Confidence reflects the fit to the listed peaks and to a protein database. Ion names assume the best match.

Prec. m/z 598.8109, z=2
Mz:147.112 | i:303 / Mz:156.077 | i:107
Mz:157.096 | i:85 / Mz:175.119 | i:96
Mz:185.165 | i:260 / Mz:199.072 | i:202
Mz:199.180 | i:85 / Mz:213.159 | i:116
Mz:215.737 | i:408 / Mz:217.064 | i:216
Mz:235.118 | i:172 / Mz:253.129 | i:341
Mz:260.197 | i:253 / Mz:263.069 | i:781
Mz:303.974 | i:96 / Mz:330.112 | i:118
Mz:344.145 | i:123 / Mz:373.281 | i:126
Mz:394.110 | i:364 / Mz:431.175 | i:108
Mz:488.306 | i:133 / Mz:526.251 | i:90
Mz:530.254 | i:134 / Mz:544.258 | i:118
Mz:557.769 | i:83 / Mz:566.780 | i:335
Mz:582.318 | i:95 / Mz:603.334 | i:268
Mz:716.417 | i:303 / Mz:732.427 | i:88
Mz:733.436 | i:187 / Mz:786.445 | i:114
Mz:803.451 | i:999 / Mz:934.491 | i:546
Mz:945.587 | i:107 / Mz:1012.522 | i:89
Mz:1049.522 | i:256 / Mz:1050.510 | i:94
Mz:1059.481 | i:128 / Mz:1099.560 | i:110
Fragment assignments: y1 +K (147.112), y8 (1012.522), y9 +S (1099.560), b9 (1050.510), a2 (157.096)
Best hit: PSAFFLQMQK (very low)

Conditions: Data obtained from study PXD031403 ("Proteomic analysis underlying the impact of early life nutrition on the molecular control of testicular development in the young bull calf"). Organism: Bos taurus. The sample: material: testes parenchyma. Digestion of the proteins employed trypsin. These are HCD spectra acquired on Q Exactive.